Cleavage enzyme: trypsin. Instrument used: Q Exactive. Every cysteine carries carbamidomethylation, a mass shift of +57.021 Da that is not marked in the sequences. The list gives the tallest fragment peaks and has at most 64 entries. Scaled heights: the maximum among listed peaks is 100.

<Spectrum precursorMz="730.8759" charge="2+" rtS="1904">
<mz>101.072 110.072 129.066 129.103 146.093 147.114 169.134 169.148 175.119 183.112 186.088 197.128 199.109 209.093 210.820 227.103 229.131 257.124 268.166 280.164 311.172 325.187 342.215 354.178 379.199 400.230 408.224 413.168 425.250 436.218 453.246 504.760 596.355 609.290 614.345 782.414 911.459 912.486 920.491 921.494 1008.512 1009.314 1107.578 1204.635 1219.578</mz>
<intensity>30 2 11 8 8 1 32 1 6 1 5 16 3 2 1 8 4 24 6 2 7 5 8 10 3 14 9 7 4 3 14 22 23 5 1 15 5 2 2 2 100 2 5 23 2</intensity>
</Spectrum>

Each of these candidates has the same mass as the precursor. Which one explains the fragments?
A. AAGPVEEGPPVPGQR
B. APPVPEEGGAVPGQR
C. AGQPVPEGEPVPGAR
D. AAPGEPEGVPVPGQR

AGQPVPEGEPVPGAR, choice C.

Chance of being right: 99%
Interpreted peaks: a2 (101.072) | b2 (129.066) | internal PV-CO (169.134) | y1 (175.119) | internal GQ (186.088) | internal PV (197.128) | internal PE-CO (199.109) | internal PE-H2O (209.093) | internal PE (227.103) | a3 (229.131) | b3 (257.124) | internal QPV (325.187) | b4 (354.178) | y4 (400.230) | internal PEGE (413.168) | a5 (425.250) | b5-NH3 (436.218) | b5 (453.246) | y10 2+ (504.760) | y6 (596.355) | internal PVPEGE (609.290) | y8 (782.414) | y9 (911.459) | y10 (1008.512) | y11 (1107.578) | y12 (1204.635)